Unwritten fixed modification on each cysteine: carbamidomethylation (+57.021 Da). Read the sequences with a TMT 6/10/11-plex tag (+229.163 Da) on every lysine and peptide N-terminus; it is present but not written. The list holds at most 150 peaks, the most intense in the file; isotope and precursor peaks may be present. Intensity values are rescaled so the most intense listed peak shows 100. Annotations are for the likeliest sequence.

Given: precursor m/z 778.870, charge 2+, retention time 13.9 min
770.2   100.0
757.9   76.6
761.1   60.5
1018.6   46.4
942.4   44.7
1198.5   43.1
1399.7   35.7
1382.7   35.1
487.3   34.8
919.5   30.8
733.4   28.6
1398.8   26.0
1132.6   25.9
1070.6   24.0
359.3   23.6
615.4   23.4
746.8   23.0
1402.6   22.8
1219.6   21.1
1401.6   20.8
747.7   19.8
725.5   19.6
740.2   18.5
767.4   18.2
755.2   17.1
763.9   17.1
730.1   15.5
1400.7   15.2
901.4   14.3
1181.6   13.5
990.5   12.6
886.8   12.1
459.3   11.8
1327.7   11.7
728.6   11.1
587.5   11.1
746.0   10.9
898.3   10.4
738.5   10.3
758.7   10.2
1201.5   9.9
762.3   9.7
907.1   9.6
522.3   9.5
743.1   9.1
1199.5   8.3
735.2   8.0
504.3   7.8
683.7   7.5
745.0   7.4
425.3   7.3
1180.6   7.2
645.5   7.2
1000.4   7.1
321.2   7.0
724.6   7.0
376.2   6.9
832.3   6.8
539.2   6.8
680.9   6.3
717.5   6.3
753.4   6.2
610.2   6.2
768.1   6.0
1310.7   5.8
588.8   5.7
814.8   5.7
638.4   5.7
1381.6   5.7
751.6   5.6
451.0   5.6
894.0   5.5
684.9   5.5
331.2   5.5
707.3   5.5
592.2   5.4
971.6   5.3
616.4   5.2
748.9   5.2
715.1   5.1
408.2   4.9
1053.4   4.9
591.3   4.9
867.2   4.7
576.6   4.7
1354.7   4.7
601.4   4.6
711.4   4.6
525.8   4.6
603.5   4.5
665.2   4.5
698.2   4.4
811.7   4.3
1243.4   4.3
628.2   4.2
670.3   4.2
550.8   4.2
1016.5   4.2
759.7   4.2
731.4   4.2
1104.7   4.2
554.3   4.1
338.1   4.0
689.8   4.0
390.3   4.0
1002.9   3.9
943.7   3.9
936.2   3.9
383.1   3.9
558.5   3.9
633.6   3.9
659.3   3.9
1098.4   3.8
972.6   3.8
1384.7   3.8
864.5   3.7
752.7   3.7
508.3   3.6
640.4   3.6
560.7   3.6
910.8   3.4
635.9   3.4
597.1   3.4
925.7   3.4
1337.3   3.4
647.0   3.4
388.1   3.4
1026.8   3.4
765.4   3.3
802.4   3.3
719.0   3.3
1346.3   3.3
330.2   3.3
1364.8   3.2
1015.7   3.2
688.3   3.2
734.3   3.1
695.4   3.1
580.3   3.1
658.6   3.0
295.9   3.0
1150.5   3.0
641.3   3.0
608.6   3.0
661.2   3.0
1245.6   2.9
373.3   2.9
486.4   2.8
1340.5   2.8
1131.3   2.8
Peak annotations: {"770.2": "parent-H2O++", "1018.6": "b7", "942.4": "y8", "1198.5": "y10", "1382.7": "b10", "487.3": "b2", "919.5": "b6", "1132.6": "b8", "1070.6": "y9", "359.3": "b1", "615.4": "b3", "1219.6": "b9", "725.5": "y6", "901.4": "b6-H2O", "1181.6": "y10-NH3", "990.5": "a7", "459.3": "a2", "587.5": "a3", "522.3": "y4-NH3", "1199.5": "y10 iso1", "425.3": "y3", "1180.6": "y10-H2O", "321.2": "y2-NH3", "539.2": "y4", "638.4": "y5", "331.2": "a1", "616.4": "b3 iso1", "408.2": "y3-NH3", "1053.4": "y9-NH3", "338.1": "y2", "765.4": "y7-NH3", "1364.8": "b10-H2O"}
Best candidate: EQQCGSVNSYR (99%)
Modifications: only the fixed ones
Theoretical neutral mass: 1555.7252 Da
Matched intensity: 40%
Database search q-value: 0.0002
From protein: T-cell surface glycoprotein CD5 (CD5, P06127)
Protein's organism: Homo sapiens
Measured neutral mass: 1555.725 Da
Order not fixed by the main ion series: C4-G5

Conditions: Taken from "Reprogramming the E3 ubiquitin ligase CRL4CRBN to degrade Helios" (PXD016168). Source species: Homo sapiens. Conditions of this sample: run type: fraction series; strain: Jurkat; material: cells; health: T-cell acute lymphoblastic leukemia cell line; time: 4 hours; tmt channels: vehicle (DMSO) x3, ALV1 1 µM, ALV2 1 µM; fraction: 16. The proteins had been digested by trypsin. Fragment spectra were generated by CID and measured on Orbitrap Fusion Lumos. Expect fragment mass errors of up to 0.5 m/z.